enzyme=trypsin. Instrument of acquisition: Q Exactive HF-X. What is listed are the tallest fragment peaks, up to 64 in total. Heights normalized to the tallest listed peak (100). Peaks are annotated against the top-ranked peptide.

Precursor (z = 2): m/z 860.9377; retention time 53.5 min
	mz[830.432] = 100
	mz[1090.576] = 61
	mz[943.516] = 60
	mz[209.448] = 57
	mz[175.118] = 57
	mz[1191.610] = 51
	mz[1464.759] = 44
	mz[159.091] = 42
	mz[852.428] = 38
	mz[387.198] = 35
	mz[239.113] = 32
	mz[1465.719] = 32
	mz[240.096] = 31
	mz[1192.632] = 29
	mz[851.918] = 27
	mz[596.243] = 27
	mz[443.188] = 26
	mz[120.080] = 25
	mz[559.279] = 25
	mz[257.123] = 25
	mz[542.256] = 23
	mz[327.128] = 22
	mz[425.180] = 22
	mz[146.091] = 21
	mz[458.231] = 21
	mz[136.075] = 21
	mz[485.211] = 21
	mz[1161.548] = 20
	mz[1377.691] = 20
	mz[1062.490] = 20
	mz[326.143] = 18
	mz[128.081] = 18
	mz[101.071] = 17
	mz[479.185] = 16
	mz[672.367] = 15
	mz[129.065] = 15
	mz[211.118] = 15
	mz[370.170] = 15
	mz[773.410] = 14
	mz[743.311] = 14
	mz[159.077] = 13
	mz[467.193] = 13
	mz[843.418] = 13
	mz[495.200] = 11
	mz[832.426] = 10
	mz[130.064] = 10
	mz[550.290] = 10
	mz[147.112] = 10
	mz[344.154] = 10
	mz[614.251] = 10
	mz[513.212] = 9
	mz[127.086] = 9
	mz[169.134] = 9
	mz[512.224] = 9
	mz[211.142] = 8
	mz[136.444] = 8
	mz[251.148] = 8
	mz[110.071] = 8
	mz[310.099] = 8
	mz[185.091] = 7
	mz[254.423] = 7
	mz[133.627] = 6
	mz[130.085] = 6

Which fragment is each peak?
175.12 → y1
387.20 → y3
458.23 → y4
559.28 → y5
672.37 → y6
773.41 → y7
830.43 → y8
943.52 → y9
1090.58 → y10
257.12 → b2
344.15 → b3
370.17 → y3-NH3
542.26 → y5-NH3
239.11 → b2-H2O
240.10 → b2-NH3
326.14 → b3-H2O
327.13 → b3-NH3
512.22 → b4-H2O
614.25 → b5-NH3
101.07 → a1
851.92 → prec-H2O 2+
159.08 → internal GT
120.08 → imm F
159.09 → imm W

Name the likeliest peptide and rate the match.
QQSWTFLGTLTAPDR
Reliability: almost certain

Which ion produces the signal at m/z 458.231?
m/z 458.231 is identified as y4, representing the last 4 residues (APDR), charge 1+.